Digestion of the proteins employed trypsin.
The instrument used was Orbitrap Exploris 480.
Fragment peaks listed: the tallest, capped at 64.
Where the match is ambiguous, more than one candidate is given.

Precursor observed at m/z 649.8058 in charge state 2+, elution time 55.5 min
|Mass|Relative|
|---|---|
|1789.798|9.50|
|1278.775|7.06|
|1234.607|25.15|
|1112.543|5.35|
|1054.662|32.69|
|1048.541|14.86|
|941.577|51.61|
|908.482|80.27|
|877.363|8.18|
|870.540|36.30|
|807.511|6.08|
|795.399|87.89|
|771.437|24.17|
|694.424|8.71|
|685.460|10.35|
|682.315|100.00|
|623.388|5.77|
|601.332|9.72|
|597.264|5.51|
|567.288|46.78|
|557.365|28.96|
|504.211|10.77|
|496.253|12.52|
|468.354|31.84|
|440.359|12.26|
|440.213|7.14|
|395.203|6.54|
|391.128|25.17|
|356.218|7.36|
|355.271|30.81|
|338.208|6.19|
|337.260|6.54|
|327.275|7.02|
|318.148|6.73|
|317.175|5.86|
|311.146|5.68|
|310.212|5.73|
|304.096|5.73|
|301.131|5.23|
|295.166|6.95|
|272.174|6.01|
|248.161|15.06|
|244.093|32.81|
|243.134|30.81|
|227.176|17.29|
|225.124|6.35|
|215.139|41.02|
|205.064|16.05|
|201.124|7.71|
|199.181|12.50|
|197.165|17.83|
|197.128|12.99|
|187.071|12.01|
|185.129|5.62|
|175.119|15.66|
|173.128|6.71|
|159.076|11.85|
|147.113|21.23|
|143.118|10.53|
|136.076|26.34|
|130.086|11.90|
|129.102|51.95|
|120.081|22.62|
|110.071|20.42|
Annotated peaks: 682.315 [y6], 795.399 [y7], 908.482 [y8], 567.288 [y5], 244.093 [b3], 136.076 [immonium Y], 391.128 [b4], 175.119 [y1], 1048.541 [y10-CH4SO], 496.253 [y4], 187.071 [b2], 159.076 [a2], 504.211 [b5], 440.213 [b5-CH4SO], 318.148 [internal GM[Oxidation]L], 395.203 [y3], 1112.543 [y10]
Best candidate: DAGM[Oxidation]LIDATYGR - 0.99
Molecular formula: C54H87N15O20S
Bonds covered: 9 of 11
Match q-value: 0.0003
Precursor neutral mass: 1297.597 Da
Order not fixed by the main ion series: D1-A2, Y10-G11